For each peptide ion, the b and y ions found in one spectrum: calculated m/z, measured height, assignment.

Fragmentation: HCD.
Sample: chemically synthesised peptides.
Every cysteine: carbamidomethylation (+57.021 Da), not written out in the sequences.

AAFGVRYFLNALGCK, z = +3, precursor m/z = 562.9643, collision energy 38
143.081;375 [b2]
147.113;781 [y1]
307.143;424 [y2]
364.165;999 [y3]
477.249;469 [y4]
548.286;267 [y5]
662.329;388 [y6]
699.372;471 [y12 2+]
765.404;173 [b7]
772.906;482 [y13 2+]
808.424;116 [y14 2+]
912.473;219 [b8]

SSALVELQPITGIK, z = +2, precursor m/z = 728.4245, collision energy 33
147.113;216 [y1]
175.071;49 [b2]
246.108;808 [b3]
260.197;31 [y2]
317.218;133 [y3]
359.193;666 [b4]
418.266;302 [y4]
458.261;168 [b5]
587.304;102 [b6]
628.403;999 [y6]
700.388;66 [b7]
756.461;218 [y7]
869.545;374 [y8]
998.588;764 [y9]
1097.656;488 [y10]
1210.741;47 [y11]

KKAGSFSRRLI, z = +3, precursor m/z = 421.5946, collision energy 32
129.102;314 [b2 2+]
132.102;13 [y1]
245.186;4 [y2]
257.197;12 [b2]
279.198;2 [y4 2+]
322.714;2 [y5 2+]
328.234;3 [b3]
396.248;7 [y6 2+]
401.287;11 [y3]
431.748;6 [b8 2+]
439.764;7 [y7 2+]
468.275;80 [y8 2+]
472.288;4 [b5]
503.793;889 [y9 2+]
509.799;2 [b9 2+]
567.841;999 [y10 2+]
862.489;2 [b8]
935.542;2 [y8]

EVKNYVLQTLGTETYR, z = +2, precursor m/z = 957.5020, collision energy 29
175.119;102 [y1]
229.118;19 [b2]
338.182;33 [y2]
357.213;72 [b3]
439.230;108 [y3]
471.256;231 [b4]
568.273;61 [y4]
634.320;135 [b5]
669.320;103 [y5]
726.342;435 [y6]
733.388;124 [b6]
839.426;233 [y7]
843.446;441 [y14 2+]
846.472;63 [b7]
892.981;65 [y15 2+]
940.473;608 [y8]
974.531;60 [b8]
1068.532;558 [y9]
1075.578;20 [b9]
1181.616;999 [y10]
1188.662;29 [b10]
1280.684;503 [y11]
1443.748;287 [y12]
1557.791;330 [y13]